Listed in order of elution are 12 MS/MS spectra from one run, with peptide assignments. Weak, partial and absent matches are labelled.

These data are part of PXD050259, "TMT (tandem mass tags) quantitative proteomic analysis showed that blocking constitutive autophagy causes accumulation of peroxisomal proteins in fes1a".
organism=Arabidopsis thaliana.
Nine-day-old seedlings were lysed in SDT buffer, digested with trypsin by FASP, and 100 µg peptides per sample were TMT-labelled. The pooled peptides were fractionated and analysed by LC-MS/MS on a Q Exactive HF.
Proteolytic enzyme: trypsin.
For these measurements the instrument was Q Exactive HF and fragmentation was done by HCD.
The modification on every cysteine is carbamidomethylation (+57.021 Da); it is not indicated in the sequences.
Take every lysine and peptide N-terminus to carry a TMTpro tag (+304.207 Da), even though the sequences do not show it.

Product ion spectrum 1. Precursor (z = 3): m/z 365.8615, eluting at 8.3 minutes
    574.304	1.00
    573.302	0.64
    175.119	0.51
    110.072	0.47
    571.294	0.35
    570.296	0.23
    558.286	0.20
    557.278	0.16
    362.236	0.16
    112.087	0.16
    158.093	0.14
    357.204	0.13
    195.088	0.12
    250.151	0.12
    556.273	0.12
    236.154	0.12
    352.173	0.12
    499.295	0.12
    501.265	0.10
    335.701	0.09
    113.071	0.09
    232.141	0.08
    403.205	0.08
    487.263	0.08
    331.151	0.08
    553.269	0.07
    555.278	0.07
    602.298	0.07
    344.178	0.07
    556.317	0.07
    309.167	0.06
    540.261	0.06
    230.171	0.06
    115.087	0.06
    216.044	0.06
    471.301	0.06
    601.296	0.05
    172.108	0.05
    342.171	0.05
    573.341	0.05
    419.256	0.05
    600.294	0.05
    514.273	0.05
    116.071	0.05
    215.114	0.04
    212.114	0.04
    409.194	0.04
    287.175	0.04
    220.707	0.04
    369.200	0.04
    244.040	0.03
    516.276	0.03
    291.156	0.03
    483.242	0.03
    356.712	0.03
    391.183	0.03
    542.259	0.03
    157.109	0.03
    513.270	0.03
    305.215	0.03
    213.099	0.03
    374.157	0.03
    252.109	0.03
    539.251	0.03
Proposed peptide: NHHGGNR - 40%; else anything else - 60%
Fragment annotation: 175.119 [y1+], 110.072 [imm(H)], 112.087 [imm(R-NH3)], 158.093 [y1-NH3+], 403.205 [y4+], 556.317 [b2+], 540.261 [y5+], 419.256 [b1+], 157.109 [y1-H2O+], 305.215 [whole tag]

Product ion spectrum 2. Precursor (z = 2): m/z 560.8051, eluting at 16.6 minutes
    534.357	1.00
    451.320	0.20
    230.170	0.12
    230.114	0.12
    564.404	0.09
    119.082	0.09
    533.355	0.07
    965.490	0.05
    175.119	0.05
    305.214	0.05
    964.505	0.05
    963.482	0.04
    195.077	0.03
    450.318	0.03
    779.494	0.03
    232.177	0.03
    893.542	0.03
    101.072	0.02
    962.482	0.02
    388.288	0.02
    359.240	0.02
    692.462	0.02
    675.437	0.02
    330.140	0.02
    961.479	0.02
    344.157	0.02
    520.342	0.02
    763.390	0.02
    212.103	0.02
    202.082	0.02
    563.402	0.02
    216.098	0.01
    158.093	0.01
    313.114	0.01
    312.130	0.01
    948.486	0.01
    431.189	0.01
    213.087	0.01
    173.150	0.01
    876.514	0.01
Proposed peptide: ENNNLGR - 30%; else anything else - 70%
Fragment annotation: 175.119 [y1+], 305.214 [whole tag], 158.093 [y1-NH3+]

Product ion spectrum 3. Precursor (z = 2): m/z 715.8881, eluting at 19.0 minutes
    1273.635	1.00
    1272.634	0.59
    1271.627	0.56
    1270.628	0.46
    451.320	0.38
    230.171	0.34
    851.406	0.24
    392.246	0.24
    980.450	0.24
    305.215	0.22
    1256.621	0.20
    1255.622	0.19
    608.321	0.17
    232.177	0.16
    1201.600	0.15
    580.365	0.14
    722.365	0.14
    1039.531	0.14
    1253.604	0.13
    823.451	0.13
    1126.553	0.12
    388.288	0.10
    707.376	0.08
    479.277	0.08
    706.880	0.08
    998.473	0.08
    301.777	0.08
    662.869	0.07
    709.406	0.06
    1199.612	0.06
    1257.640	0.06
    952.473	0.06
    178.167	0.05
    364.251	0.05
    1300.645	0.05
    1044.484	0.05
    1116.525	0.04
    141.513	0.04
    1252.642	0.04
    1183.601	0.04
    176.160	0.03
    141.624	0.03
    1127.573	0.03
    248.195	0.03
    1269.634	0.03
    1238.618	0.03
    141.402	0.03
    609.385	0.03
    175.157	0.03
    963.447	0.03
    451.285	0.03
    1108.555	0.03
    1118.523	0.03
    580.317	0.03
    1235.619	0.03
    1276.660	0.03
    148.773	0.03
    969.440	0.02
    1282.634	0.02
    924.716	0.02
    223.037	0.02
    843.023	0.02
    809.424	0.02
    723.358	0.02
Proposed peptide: SSENEEK - 90%
Fragment annotation: 451.320 [y1+], 851.406 [b5+], 392.246 [b1+], 980.450 [b6+], 305.215 [whole tag], 608.321 [b3+], 580.365 [y2+], 722.365 [b4+], 1039.531 [y6+], 823.451 [y4+], 707.376 [prec-NH3++], 479.277 [b2+], 706.880 [prec-H2O++], 709.406 [y3+], 364.251 [a1+], 451.285 [a2+]

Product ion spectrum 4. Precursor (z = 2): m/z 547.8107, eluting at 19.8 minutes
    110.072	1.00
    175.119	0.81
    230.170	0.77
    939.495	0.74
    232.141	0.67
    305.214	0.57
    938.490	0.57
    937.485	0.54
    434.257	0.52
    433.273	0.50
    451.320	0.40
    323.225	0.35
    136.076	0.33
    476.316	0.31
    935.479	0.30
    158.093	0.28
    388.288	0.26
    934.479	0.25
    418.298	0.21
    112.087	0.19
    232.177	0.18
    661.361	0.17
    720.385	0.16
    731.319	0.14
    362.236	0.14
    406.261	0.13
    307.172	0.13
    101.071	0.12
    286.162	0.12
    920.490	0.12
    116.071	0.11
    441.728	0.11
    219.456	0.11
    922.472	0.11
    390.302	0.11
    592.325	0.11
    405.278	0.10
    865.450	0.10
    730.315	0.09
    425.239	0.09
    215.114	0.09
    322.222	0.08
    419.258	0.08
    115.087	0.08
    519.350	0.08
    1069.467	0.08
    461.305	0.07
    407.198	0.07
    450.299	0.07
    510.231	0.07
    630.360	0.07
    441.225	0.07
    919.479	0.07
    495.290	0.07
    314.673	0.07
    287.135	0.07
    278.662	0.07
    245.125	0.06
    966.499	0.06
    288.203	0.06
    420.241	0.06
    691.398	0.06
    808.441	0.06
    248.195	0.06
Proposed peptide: ESAQLSR - 35%; else anything else - 65%
Fragment annotation: 175.119 [y1+], 305.214 [whole tag], 434.257 [b1+], 158.093 [y1-NH3+], 112.087 [imm(R-NH3)], 661.361 [y6+], 720.385 [b4+], 406.261 [a1+], 101.071 [imm(Q)], 592.325 [b3+], 278.662 [y5-H2O++], 245.125 [y2-NH3+]

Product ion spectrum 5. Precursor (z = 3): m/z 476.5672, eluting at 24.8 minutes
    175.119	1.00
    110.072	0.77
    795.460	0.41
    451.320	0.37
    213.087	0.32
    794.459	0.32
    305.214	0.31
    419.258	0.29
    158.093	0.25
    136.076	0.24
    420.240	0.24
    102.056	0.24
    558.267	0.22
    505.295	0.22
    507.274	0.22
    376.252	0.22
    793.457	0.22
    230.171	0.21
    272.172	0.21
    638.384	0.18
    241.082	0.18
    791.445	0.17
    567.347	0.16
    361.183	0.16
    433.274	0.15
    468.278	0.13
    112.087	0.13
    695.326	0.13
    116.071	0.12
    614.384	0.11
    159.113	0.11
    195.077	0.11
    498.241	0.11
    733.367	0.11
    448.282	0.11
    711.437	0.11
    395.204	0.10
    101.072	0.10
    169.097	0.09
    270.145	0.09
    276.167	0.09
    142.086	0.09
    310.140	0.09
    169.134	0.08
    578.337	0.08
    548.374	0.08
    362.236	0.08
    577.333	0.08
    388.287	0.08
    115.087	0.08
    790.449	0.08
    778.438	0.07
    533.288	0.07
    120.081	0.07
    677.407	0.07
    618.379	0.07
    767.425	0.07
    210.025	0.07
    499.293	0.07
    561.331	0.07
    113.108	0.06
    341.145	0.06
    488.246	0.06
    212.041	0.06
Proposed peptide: DSPEHYGYR - 90%
Fragment annotation: 175.119 [y1+], 110.072 [imm(H)], 305.214 [whole tag], 158.093 [y1-NH3+], 136.076 [imm(Y)], 420.240 [b1+], 102.056 [imm(E)], 558.267 [y4+], 507.274 [b2+], 112.087 [imm(R-NH3)], 695.326 [y5+], 733.367 [b4+], 395.204 [y3+]

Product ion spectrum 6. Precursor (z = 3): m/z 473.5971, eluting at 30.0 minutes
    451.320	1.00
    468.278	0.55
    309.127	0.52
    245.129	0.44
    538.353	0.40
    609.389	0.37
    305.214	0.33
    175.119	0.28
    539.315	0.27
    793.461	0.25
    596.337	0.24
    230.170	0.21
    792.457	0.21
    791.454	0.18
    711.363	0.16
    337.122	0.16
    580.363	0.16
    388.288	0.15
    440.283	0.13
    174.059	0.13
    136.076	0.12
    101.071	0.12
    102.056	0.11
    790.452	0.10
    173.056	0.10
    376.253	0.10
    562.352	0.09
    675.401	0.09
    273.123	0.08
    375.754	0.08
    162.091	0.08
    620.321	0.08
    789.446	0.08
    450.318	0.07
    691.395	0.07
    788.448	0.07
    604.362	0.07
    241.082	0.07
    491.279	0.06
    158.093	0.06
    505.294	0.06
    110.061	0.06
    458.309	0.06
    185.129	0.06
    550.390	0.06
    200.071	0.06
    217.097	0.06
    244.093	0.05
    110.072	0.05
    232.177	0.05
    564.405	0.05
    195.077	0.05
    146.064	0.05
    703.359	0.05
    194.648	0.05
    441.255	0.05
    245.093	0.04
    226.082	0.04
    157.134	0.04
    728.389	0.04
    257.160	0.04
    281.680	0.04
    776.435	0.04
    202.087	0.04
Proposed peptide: YAGDQEK - 90%
Fragment annotation: 451.320 [y1+], 468.278 [b1+], 305.214 [whole tag], 539.315 [b2+], 596.337 [b3+], 711.363 [b4+], 580.363 [y2+], 440.283 [a1+], 136.076 [imm(Y)], 101.071 [imm(Q)], 102.056 [imm(E)], 562.352 [y2-H2O+], 691.395 [y3-NH3+], 244.093 [internal AGD], 281.680 [y2-H2O++]

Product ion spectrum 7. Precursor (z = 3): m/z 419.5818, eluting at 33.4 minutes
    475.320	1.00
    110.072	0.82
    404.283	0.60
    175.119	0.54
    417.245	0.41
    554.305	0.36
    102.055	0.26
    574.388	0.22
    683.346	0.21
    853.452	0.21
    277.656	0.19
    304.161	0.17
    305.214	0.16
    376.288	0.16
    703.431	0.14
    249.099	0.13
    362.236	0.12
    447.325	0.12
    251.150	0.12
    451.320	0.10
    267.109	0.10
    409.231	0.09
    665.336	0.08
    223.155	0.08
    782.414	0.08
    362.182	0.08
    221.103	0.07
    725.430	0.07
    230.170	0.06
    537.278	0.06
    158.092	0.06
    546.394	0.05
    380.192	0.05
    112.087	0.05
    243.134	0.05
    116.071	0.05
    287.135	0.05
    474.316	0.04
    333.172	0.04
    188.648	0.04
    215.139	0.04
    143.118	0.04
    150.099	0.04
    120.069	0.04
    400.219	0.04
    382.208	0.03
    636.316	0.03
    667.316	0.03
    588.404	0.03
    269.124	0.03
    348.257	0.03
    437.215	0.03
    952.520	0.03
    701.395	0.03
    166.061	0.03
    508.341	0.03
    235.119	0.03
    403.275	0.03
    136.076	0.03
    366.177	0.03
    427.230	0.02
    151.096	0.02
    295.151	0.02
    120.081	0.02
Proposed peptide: VAVEHLER - 98%
Fragment annotation: 475.320 [b2+], 110.072 [imm(H)], 404.283 [b1+], 175.119 [y1+], 417.245 [y3+], 554.305 [y4+], 102.055 [imm(E)], 574.388 [b3+], 683.346 [y5+], 853.452 [y7+], 277.656 [y4++], 304.161 [y2+], 305.214 [whole tag], 376.288 [a1+], 703.431 [b4+], 249.099 [internal EH-H2O], 447.325 [a2+], 251.150 [internal HL], 267.109 [internal EH], 665.336 [y5-H2O+], 223.155 [internal HL-CO], 782.414 [y6+], 362.182 [internal EHL-H2O], 537.278 [y4-NH3+], 158.092 [y1-NH3+], 546.394 [a3+], 380.192 [internal EHL], 112.087 [imm(R-NH3)], 243.134 [internal LE], 287.135 [y2-NH3+], 333.172 [y5-H2O++], 215.139 [internal LE-CO], 400.219 [y3-NH3+], 437.215 [internal AVEH], 366.177 [internal VEH], 427.230 [y7++]

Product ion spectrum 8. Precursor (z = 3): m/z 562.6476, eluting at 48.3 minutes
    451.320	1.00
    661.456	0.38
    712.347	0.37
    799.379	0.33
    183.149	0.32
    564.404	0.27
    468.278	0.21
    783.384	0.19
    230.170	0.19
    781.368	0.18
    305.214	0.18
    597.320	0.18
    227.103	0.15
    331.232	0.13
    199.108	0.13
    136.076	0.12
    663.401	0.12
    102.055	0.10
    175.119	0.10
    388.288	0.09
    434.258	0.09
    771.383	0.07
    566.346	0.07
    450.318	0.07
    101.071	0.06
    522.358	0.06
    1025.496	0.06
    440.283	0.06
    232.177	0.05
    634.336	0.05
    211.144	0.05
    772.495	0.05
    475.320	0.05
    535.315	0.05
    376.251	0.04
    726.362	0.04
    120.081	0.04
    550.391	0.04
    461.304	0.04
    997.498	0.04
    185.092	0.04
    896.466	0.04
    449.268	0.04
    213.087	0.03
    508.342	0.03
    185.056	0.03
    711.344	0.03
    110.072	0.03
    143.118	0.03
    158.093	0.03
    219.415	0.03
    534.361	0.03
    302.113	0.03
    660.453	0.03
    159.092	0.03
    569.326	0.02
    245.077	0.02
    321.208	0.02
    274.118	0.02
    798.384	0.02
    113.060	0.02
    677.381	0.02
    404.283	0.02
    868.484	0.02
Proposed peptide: YEDSPEPIK - 95%
Fragment annotation: 451.320 [y1+], 661.456 [y3+], 712.347 [b3+], 799.379 [b4+], 183.149 [internal PI-CO], 564.404 [y2+], 468.278 [b1+], 781.368 [b4-H2O+], 305.214 [whole tag], 597.320 [b2+], 227.103 [internal PE], 331.232 [y3++], 199.108 [internal PE-CO], 136.076 [imm(Y)], 102.055 [imm(E)], 771.383 [a4+], 440.283 [a1+], 211.144 [internal PI], 772.495 [y4-H2O+], 185.092 [internal SP], 569.326 [a2+], 245.077 [internal ED]

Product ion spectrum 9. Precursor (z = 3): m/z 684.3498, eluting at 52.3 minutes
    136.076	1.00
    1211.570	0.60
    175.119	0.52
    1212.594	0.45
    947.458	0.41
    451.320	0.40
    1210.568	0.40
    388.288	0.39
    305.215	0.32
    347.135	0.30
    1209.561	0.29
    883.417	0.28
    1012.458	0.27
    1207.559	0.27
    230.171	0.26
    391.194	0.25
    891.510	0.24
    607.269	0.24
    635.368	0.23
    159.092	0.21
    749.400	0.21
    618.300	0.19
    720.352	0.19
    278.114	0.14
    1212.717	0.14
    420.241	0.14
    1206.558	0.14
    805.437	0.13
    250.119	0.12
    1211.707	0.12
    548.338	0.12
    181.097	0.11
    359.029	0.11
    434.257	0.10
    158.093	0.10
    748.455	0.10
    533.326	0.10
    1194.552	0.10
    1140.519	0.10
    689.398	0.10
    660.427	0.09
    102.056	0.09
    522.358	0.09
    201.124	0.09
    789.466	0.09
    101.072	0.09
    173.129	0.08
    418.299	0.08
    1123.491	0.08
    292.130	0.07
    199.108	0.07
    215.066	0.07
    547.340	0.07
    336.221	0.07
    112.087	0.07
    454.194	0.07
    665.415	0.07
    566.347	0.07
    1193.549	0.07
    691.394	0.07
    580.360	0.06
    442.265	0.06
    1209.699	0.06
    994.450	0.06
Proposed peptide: no confident match

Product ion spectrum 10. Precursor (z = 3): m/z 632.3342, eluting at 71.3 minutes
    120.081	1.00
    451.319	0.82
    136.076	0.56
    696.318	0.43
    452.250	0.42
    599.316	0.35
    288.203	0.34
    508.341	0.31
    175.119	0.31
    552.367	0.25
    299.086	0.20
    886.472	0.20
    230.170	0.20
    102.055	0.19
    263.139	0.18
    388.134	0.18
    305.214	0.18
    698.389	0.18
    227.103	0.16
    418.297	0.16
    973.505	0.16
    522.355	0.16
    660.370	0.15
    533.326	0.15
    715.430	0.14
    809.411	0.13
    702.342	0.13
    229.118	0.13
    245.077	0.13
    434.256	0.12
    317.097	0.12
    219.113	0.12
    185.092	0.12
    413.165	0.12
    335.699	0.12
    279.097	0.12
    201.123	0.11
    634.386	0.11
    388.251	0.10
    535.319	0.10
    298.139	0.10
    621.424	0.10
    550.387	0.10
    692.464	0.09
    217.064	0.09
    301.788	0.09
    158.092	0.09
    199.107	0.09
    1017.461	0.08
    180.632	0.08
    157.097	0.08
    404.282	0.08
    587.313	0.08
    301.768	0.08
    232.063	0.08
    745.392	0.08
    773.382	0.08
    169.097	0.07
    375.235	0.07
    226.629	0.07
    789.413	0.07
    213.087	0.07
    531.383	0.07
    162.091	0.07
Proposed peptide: EM(ox)DLISPEAVSDLR - 85%; else anything else - 15%
Fragment annotation: 696.318 [b3+], 288.203 [y2+], 175.119 [y1+], 886.472 [y8+], 102.055 [imm(E)], 305.214 [whole tag], 973.505 [y9+], 660.370 [y6+], 809.411 [b4+], 434.256 [b1+], 158.092 [y1-NH3+], 789.413 [y7+]

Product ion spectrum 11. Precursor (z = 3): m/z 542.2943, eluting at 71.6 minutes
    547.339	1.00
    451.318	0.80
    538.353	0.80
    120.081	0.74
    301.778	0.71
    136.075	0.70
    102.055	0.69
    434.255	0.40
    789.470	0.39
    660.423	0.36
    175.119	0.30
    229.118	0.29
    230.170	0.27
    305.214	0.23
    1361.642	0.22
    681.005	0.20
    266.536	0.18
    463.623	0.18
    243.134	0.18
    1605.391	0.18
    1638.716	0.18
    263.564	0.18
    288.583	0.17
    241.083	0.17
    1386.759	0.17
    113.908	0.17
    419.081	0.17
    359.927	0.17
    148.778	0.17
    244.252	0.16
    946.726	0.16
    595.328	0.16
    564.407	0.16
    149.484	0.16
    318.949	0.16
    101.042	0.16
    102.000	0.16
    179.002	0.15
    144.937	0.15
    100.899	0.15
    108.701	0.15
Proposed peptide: not identified

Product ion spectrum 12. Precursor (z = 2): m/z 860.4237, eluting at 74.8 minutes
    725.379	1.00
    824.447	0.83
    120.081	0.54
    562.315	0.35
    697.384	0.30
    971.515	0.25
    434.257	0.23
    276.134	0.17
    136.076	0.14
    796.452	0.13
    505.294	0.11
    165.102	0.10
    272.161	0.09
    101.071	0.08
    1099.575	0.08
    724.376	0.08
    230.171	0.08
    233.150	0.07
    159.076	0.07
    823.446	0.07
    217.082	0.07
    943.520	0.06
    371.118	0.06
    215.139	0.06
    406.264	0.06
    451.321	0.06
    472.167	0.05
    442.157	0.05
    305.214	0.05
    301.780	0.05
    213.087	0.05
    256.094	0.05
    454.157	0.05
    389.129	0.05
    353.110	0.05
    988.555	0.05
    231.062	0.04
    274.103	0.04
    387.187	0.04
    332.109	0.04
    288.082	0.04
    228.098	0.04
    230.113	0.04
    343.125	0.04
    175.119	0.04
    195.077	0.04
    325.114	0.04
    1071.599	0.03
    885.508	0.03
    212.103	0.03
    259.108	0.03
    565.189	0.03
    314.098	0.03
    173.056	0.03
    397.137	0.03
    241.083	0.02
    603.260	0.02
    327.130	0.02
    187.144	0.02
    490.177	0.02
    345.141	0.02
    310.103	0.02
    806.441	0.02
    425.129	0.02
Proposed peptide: EAGYVFQTDDGTI - 98%
Fragment annotation: 725.379 [b4+], 824.447 [b5+], 120.081 [imm(F)], 562.315 [b3+], 697.384 [a4+], 971.515 [b6+], 434.257 [b1+], 276.134 [internal FQ], 136.076 [imm(Y)], 796.452 [a5+], 505.294 [b2+], 272.161 [y3-H2O+], 101.071 [imm(Q)], 1099.575 [b7+], 233.150 [y2+], 159.076 [internal GT], 217.082 [internal TD], 943.520 [a6+], 215.139 [y2-H2O+], 406.264 [a1+], 305.214 [whole tag], 256.094 [internal DGT-H2O], 389.129 [internal TDDG], 231.062 [internal DD], 274.103 [internal DGT], 387.187 [y4-H2O+], 332.109 [internal TDD], 288.082 [internal DDG], 230.113 [internal QT], 212.103 [internal QT-H2O], 314.098 [internal TDD-H2O], 173.056 [internal DG], 603.260 [y6-H2O+], 327.130 [internal QTD-H2O], 345.141 [internal QTD], 806.441 [b5-H2O+]